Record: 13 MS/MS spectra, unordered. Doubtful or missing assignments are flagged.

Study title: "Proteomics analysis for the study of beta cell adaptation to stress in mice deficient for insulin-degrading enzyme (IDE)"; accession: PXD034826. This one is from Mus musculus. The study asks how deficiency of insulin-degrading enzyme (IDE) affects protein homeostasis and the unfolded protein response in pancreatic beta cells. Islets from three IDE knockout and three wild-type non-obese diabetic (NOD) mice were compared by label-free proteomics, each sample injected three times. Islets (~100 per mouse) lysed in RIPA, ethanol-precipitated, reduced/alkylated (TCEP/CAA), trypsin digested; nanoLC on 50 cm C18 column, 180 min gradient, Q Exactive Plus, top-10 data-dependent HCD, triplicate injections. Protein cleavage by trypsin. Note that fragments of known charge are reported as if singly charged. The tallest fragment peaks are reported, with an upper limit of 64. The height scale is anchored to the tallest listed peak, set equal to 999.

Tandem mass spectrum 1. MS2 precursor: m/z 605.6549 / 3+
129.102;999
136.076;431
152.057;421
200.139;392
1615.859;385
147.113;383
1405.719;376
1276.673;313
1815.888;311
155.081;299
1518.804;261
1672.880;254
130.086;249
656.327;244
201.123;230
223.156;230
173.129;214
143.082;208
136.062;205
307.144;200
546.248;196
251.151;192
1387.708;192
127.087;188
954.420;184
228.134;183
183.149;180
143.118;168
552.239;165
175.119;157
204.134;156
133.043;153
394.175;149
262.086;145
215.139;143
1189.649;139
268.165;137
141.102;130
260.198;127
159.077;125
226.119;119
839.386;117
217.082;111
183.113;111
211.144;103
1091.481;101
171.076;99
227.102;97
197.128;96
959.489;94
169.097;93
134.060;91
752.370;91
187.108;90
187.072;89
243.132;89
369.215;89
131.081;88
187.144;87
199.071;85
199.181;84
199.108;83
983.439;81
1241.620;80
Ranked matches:
1. AAGPLESSGKE(+57.02)EITQLK	0.25
2. AAGPLESSGKEE(+57.02)ITQLK	0.25
3. AAGPLESSGK(+57.02)EEITQLK	0.20
Too few site-determining ions to place the modification firmly.
Assignments, taking the likeliest candidate:
| m/z | ion |
|---|---|
| 147.113 | y1 |
| 260.198 | y2 |
| 1189.649 | y10 |
| 1276.673 | y11 |
| 1405.719 | y12 |
| 1518.804 | y13 |
| 1615.859 | y14 |
| 1672.880 | y15 |
| 143.082 | b2 |
| 129.102 | y1-H2O |
| 130.086 | y1-NH3 |
| 1387.708 | y12-H2O |
| 226.119 | internal AGP |
| 268.165 | internal GPL |

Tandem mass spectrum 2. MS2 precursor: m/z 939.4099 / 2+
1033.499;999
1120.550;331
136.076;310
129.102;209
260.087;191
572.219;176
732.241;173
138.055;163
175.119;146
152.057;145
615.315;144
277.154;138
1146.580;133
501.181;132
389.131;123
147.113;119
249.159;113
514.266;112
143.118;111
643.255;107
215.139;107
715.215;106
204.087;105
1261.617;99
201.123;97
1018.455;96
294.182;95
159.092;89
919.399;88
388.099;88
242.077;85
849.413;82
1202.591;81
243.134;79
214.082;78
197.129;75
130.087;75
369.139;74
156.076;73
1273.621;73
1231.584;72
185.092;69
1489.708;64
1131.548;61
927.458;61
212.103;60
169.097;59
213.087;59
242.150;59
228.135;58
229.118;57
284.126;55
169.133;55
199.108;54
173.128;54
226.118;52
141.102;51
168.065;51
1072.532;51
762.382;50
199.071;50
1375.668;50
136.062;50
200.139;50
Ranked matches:
1. (+57.02)-SDENNDLPSSFTGYFK	0.65
2. SD(+57.02)ENNDLPSSFTGYFK	0.05
Too few site-determining ions to place the modification firmly.
Assignments, taking the likeliest candidate:
| m/z | ion |
|---|---|
| 147.113 | y1 |
| 294.182 | y2 |
| 514.266 | y4 |
| 615.315 | y5 |
| 762.382 | y6 |
| 849.413 | y7 |
| 1033.499 | y9 |
| 1146.580 | y10 |
| 1261.617 | y11 |
| 1375.668 | y12 |
| 1489.708 | y13 |
| 260.087 | b2 |
| 389.131 | b3 |
| 732.241 | b6 |
| 129.102 | y1-H2O |
| 130.087 | y1-NH3 |
| 277.154 | y2-NH3 |
| 242.077 | b2-H2O |
| 715.215 | b6-NH3 |
| 185.092 | internal PS |
| 201.123 | internal DL-CO |
| 229.118 | internal DL |
| 136.076 | Imm-Y |

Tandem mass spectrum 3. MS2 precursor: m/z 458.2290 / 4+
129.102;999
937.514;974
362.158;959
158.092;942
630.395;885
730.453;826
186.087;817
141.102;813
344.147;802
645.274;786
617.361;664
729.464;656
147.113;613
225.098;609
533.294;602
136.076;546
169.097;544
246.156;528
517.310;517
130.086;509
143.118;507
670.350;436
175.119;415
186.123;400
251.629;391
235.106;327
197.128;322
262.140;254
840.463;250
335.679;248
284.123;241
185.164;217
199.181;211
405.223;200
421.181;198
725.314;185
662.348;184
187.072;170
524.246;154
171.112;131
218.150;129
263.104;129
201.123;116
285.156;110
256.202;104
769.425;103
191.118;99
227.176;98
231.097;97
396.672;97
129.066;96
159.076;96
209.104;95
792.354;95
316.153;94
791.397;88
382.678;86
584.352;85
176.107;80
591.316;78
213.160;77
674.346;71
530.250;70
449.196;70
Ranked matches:
1. SHHPADFTPAVHASLDK	0.99
Assignments:
| m/z | ion |
|---|---|
| 147.113 | y1 |
| 262.140 | y2 |
| 533.294 | y5 |
| 670.350 | y6 |
| 335.679 | y6++ |
| 769.425 | y7 |
| 840.463 | y8 |
| 937.514 | y9 |
| 225.098 | b2 |
| 362.158 | b3 |
| 530.250 | b5 |
| 645.274 | b6 |
| 792.354 | b7 |
| 396.672 | b7++ |
| 129.102 | y1-H2O |
| 130.086 | y1-NH3 |
| 344.147 | b3-H2O |
| 284.123 | internal PAD |
| 316.153 | internal SLD |
| 405.223 | internal PAVH |
| 421.181 | internal HPAD |

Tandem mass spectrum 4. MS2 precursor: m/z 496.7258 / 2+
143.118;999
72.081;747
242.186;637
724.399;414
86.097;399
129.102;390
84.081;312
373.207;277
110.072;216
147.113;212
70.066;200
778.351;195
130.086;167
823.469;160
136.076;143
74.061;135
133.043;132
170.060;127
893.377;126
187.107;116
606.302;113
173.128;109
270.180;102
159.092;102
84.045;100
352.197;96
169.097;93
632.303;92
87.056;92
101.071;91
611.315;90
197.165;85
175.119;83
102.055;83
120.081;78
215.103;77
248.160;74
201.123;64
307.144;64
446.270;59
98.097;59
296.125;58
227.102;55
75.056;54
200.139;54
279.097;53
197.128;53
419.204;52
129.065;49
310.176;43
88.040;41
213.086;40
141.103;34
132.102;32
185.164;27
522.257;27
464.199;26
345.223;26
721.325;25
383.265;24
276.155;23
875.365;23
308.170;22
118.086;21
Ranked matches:
1. VDGN(+0.98)C(+57.02)TGLR	0.95
Assignments:
| m/z | ion |
|---|---|
| 175.119 | y1 |
| 345.223 | y3 |
| 446.270 | y4 |
| 606.302 | y5 |
| 721.325 | y6 |
| 778.351 | y7 |
| 893.377 | y8 |
| 215.103 | b2 |
| 875.365 | y8-H2O |
| 187.107 | a2 |
| 72.081 | Imm-V |
| 74.061 | Imm-T |
| 86.097 | Imm-L/I |
| 88.040 | Imm-D |
| 133.043 | Imm-C(cam) |

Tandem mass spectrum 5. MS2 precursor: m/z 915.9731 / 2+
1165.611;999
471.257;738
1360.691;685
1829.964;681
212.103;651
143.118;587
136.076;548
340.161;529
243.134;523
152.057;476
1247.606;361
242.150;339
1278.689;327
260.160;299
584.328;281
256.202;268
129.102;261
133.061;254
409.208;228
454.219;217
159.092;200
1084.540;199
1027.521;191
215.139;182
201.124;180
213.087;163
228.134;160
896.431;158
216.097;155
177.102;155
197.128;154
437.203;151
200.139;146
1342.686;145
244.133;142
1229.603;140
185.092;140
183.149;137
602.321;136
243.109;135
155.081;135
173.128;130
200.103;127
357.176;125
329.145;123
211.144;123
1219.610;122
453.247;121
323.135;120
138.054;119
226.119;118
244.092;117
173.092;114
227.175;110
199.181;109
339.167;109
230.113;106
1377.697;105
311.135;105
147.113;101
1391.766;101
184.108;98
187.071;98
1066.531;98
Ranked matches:
1. EAQTSFLHLGYLPNQL	0.90
Assignments:
| m/z | ion |
|---|---|
| 260.160 | y2 |
| 471.257 | y4 |
| 584.328 | y10++ |
| 329.145 | b3 |
| 1027.521 | b9 |
| 1084.540 | b10 |
| 1247.606 | b11 |
| 1360.691 | b12 |
| 242.150 | y2-H2O |
| 243.134 | y2-NH3 |
| 357.176 | y3-NH3 |
| 453.247 | y4-H2O |
| 311.135 | b3-H2O |
| 896.431 | b8-H2O |
| 1066.531 | b10-H2O |
| 1229.603 | b11-H2O |
| 1342.686 | b12-H2O |
| 173.092 | a2 |
| 1219.610 | a11 |
| 340.161 | internal PNQ |
| 136.076 | Imm-Y |

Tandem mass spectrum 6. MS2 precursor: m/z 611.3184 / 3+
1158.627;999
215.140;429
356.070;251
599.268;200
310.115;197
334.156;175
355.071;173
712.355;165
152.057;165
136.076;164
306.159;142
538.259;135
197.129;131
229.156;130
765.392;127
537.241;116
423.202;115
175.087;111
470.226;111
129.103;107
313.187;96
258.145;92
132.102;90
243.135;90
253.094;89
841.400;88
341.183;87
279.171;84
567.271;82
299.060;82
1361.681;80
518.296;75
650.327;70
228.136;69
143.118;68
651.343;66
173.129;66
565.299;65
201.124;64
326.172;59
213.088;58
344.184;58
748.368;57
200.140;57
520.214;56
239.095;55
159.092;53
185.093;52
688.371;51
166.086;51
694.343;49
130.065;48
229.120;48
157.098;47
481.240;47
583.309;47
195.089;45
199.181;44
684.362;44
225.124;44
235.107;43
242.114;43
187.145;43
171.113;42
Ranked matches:
1. ELPSGVEELLNLGHDPL	0.99
Assignments:
| m/z | ion |
|---|---|
| 132.102 | y1 |
| 229.156 | y2 |
| 344.184 | y3 |
| 481.240 | y4 |
| 538.259 | y5 |
| 651.343 | y6 |
| 326.172 | y6++ |
| 765.392 | y7 |
| 243.135 | b2 |
| 583.309 | b6 |
| 712.355 | b7 |
| 841.400 | b8 |
| 748.368 | y7-NH3 |
| 225.124 | b2-H2O |
| 565.299 | b6-H2O |
| 694.343 | b7-H2O |
| 215.140 | a2 |
| 684.362 | a7 |
| 242.114 | internal PSG |
| 310.115 | internal GHD |
| 341.183 | internal PSGV |
| 423.202 | internal LGHD |
| 470.226 | internal PSGVE |
| 599.268 | internal PSGVEE |

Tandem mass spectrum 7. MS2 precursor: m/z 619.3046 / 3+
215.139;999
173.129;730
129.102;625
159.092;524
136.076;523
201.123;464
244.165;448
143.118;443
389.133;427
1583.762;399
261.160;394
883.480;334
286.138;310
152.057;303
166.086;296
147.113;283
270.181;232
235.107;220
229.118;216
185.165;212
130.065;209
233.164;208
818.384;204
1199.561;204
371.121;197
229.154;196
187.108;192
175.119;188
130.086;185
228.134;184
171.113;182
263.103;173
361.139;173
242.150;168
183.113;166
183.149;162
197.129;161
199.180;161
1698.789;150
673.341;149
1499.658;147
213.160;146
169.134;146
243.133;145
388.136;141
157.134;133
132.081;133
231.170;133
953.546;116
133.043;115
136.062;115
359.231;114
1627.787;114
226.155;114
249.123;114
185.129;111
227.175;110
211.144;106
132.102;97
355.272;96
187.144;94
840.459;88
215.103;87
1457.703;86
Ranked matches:
1. LDGLVDTPTGYIESLPK, carrying a calcium ion in place of two protons (+37.947 Da) at an undetermined site	0.40
Assignments:
| m/z | ion |
|---|---|
| 147.113 | y1 |
| 244.165 | y2 |
| 1627.787 | y15 |
| 229.118 | b2 |
| 286.138 | b3 |
| 1499.658 | b14 |
| 129.102 | y1-H2O |
| 130.086 | y1-NH3 |
| 226.155 | y2-H2O |
| 201.123 | a2 |
| 136.076 | Imm-Y |

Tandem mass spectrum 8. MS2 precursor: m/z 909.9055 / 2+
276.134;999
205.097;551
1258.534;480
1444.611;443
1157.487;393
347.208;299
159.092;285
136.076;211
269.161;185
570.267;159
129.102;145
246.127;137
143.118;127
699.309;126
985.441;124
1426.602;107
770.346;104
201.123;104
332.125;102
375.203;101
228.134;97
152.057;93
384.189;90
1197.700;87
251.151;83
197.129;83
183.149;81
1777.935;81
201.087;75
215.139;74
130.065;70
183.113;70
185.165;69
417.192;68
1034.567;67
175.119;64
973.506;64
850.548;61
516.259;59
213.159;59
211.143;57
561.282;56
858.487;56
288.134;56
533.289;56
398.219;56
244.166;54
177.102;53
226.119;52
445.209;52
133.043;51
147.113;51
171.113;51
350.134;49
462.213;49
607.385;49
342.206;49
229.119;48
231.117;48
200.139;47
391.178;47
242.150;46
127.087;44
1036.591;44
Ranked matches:
1. FGAVWTGDNTAEWDHL	0.99
Assignments:
| m/z | ion |
|---|---|
| 269.161 | y2 |
| 384.189 | y3 |
| 570.267 | y4 |
| 699.309 | y5 |
| 770.346 | y6 |
| 985.441 | y8 |
| 1157.487 | y10 |
| 1258.534 | y11 |
| 1444.611 | y12 |
| 205.097 | b2 |
| 276.134 | b3 |
| 375.203 | b4 |
| 561.282 | b5 |
| 251.151 | y2-H2O |
| 1426.602 | y12-H2O |
| 177.102 | a2 |
| 347.208 | a4 |
| 533.289 | a5 |
| 143.118 | internal AV-CO |
| 171.113 | internal AV |
| 201.087 | internal AE |
| 228.134 | internal GAV |
| 288.134 | internal WT |
| 159.092 | Imm-W |

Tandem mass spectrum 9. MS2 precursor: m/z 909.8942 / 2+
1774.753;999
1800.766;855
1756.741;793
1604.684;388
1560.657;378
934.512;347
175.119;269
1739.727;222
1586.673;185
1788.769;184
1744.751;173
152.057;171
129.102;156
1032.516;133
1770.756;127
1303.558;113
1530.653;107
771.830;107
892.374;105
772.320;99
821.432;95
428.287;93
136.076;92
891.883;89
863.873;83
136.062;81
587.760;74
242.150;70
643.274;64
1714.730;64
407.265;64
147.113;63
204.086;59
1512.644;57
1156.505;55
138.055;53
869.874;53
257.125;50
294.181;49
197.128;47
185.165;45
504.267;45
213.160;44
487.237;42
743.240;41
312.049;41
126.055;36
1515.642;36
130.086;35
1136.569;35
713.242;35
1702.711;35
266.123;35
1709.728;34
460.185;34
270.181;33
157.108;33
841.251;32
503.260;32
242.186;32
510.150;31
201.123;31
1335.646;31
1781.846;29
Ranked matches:
1. VDATEESDLAQQYGVR with a calcium ion in place of two protons (+37.947 Da); the site is not settled	0.40
Assignments:
| m/z | ion |
|---|---|
| 175.119 | y1 |
| 821.432 | y7 |
| 934.512 | y8 |
| 1136.569 | y10 |
| 1303.558 | y11 |
| 1604.684 | y14 |
| 157.108 | y1-H2O |
| 1032.516 | y9-NH3 |
| 643.274 | y11-H2O++ |
| 1515.642 | y13-H2O |
| 1586.673 | y14-H2O |
| 136.076 | Imm-Y |

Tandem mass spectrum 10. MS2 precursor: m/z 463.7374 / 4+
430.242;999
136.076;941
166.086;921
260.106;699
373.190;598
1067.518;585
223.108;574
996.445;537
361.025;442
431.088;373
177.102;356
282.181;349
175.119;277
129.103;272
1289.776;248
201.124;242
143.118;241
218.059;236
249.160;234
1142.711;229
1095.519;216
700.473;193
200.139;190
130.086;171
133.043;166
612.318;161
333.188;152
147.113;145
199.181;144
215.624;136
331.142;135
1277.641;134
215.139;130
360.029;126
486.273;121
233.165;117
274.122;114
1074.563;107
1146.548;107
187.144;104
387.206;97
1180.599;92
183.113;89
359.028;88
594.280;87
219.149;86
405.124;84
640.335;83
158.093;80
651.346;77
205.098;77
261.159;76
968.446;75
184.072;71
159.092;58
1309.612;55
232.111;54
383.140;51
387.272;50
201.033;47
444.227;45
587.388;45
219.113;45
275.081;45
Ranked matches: unidentified

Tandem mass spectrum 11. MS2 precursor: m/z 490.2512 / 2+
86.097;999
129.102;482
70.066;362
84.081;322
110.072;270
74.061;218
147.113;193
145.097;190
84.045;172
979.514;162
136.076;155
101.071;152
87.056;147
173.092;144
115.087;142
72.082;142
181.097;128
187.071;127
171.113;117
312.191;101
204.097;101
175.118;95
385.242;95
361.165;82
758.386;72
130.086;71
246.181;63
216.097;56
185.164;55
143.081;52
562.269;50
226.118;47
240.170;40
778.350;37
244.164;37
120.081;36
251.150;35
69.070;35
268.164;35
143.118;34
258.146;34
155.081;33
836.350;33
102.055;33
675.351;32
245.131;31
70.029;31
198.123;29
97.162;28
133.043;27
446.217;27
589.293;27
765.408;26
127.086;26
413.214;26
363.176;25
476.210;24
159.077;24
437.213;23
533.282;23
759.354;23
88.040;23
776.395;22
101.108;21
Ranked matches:
1. IGPQHAATNA	0.50
Assignments:
| m/z | ion |
|---|---|
| 204.097 | y2 |
| 171.113 | b2 |
| 268.164 | b3 |
| 533.282 | b5 |
| 675.351 | b7 |
| 776.395 | b8 |
| 187.071 | y2-NH3 |
| 758.386 | b8-H2O |
| 437.213 | b9-NH3++ |
| 143.118 | a2 |
| 240.170 | a3 |
| 363.176 | internal PQH |
| 70.066 | Imm-P |
| 74.061 | Imm-T |
| 84.045 | Imm-Q-NH3 |
| 86.097 | Imm-L/I |
| 87.056 | Imm-N |
| 101.071 | Imm-Q |
| 110.072 | Imm-H |

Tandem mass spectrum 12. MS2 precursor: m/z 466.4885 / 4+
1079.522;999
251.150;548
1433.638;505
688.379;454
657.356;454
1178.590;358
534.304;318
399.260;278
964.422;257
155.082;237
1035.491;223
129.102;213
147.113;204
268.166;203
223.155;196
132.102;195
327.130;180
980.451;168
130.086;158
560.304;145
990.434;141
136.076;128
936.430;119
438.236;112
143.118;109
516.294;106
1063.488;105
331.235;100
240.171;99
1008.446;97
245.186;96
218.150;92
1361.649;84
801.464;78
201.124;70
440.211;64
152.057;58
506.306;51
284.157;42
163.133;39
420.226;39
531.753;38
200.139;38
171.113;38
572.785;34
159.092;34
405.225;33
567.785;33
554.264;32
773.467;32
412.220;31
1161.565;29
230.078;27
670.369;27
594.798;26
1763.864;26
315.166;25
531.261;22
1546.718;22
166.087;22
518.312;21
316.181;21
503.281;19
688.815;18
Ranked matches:
1. GKFPDATETDLQ(+0.98)ELVAK	0.55
Assignments:
| m/z | ion |
|---|---|
| 147.113 | y1 |
| 218.150 | y2 |
| 688.379 | y6 |
| 801.464 | y7 |
| 1433.638 | b13 |
| 1546.718 | b14 |
| 129.102 | y1-H2O |
| 130.086 | y1-NH3 |
| 200.139 | y2-H2O |
| 201.124 | y2-NH3 |
| 670.369 | y6-H2O |

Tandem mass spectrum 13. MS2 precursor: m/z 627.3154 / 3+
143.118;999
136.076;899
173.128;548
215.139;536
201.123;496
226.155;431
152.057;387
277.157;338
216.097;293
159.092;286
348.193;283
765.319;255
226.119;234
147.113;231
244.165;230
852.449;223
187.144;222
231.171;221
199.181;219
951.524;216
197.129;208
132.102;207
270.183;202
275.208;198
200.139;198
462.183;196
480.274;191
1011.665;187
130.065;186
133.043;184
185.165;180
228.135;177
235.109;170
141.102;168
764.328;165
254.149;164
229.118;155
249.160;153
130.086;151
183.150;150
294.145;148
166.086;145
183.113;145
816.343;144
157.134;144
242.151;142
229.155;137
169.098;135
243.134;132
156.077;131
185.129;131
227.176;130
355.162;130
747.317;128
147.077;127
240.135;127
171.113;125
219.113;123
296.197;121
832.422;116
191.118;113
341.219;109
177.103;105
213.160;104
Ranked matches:
1. (+57.02)-LMC(+57.02)PQEIVDYIADKK	0.65
Assignments:
| m/z | ion |
|---|---|
| 147.113 | y1 |
| 275.208 | y2 |
| 852.449 | y7 |
| 951.524 | y8 |
| 171.113 | b1 |
| 462.183 | b3 |
| 816.343 | b6 |
| 130.086 | y1-NH3 |
| 143.118 | a1 |
| 348.193 | internal YIA |
| 355.162 | internal PQE |
| 133.043 | Imm-C(cam) |
| 136.076 | Imm-Y |